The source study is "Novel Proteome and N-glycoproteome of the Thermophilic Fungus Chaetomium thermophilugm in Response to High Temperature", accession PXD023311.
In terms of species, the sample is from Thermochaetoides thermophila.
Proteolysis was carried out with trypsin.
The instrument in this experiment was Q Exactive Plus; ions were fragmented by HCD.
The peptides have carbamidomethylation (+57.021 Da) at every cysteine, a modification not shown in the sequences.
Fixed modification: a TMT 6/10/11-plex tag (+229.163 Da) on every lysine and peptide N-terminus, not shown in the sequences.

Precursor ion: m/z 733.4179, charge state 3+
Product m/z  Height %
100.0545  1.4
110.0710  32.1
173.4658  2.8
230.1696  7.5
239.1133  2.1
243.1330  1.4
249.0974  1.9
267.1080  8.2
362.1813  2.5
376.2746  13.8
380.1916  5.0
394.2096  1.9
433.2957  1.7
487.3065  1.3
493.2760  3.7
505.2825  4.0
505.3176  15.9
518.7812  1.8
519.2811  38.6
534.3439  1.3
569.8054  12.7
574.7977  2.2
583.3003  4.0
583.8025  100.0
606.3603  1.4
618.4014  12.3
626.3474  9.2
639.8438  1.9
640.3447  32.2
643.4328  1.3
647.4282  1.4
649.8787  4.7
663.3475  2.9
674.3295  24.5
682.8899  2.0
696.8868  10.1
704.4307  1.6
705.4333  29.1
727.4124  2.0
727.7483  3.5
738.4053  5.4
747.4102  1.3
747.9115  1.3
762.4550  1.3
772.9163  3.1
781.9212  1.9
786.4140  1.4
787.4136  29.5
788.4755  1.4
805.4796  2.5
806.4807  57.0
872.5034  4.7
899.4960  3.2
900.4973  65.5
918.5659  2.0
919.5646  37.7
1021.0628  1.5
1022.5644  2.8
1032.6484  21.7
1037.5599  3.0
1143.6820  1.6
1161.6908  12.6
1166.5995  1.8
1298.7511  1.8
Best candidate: NNTDLLHEIITSLEK
Reliability: 99%
Share of listed intensity explained: 89%
Bond coverage: 11 of 14
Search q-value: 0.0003
Protein: Putative ankyrin repeat protein (CTHT_0015010, G0S1V9)
Observed mass: 2197.232 Da
Order not shown by the fragments: N1-D4
Fragment assignments: [(110.07, "imm. H"), (230.17, "intact tag"), (239.11, "HE-CO internal"), (243.13, "EI internal"), (249.10, "HE-H2O internal"), (267.11, "HE internal"), (362.18, "LHE-H2O internal"), (376.27, "y1"), (380.19, "LHE internal"), (487.31, "y2-H2O"), (493.28, "LLHE internal"), (505.32, "y2"), (519.28, "b7++"), (574.80, "b8-H2O++"), (583.80, "b8++"), (618.40, "y3"), (640.34, "b9++"), (649.88, "y9++"), (674.33, "b4"), (696.89, "b10++"), (705.43, "y4"), (727.41, "parent-H2O+++"), (727.75, "parent-NH3+++"), (738.41, "b11-H2O++"), (747.41, "b11++"), (747.91, "b11++ M+1"), (781.92, "b12-H2O++"), (787.41, "b5"), (788.48, "y5-H2O"), (806.48, "y5"), (872.50, "a6"), (900.50, "b6"), (919.56, "y6"), (1032.65, "y7"), (1037.56, "b7"), (1143.68, "y8-H2O"), (1161.69, "y8"), (1166.60, "b8"), (1298.75, "y9")]